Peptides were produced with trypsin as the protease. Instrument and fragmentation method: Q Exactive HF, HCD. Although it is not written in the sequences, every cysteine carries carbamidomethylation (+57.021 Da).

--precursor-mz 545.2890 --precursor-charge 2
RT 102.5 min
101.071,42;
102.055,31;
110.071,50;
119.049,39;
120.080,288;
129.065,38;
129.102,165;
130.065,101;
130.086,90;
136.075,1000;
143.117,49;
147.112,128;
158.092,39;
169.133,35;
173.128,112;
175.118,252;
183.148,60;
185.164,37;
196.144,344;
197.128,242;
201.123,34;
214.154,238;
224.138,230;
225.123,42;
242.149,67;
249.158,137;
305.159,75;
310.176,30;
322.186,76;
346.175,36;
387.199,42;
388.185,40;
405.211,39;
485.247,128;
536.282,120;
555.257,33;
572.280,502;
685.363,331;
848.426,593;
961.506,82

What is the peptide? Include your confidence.
- QLYLSYFR	99%

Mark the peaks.
101.07	a(1)+
120.08	immonium F
136.08	immonium Y
158.09	y(1)-NH3+
173.13	internal LS-CO
175.12	y(1)+
201.12	internal LS
214.15	a(2)+
224.14	b(2)-H2O+
225.12	b(2)-NH3+
242.15	b(2)+
305.16	y(2)-NH3+
322.19	y(2)+
387.20	b(3)-H2O+
388.19	b(3)-NH3+
405.21	b(3)+
485.25	y(3)+
536.28	precursor-H2O++
555.26	y(4)-NH3+
572.28	y(4)+
685.36	y(5)+
848.43	y(6)+
961.51	y(7)+